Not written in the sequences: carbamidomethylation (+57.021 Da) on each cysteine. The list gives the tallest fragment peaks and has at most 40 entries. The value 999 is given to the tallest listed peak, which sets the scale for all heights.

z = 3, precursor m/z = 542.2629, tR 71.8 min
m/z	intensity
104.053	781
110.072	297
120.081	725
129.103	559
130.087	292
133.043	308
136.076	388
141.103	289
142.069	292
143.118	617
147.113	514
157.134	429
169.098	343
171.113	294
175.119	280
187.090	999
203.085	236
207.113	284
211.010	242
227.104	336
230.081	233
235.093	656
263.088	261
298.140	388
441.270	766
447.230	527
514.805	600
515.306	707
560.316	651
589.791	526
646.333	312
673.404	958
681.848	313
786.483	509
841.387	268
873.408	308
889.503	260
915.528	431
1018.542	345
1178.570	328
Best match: MMALCEESKEVGIK [0.90]
Formula: C67H117N17O23S3; Mass error: -0.1 ppm; Intensity explained: 31%; Bonds covered: 6 of 13; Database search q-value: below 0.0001; Precursor neutral mass: 1623.767 Da; Order taken from the database: E7-I13
Peaks accounted for:
104.053	781	immonium M
110.072	297	?
120.081	725	?
129.103	559	y1-H2O
130.087	292	y1-NH3
133.043	308	immonium C(cam)
136.076	388	?
141.103	289	?
142.069	292	?
143.118	617	?
147.113	514	y1
157.134	429	?
169.098	343	?
171.113	294	?
175.119	280	?
187.090	999	?
203.085	236	?
207.113	284	?
211.010	242	?
227.104	336	?
230.081	233	?
235.093	656	a2
263.088	261	b2
298.140	388	?
441.270	766	?
447.230	527	?
514.805	600	?
515.306	707	?
560.316	651	?
589.791	526	y10^2
646.333	312	y11^2
673.404	958	?
681.848	313	y12^2
786.483	509	?
841.387	268	?
873.408	308	?
889.503	260	y8
915.528	431	?
1018.542	345	y9
1178.570	328	y10

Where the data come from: Sample source (organism): Dreissena rostriformis bugensis. Conditions of this sample: material: digestive gland. The protease here was trypsin. These spectra were measured on Q Exactive HF-X.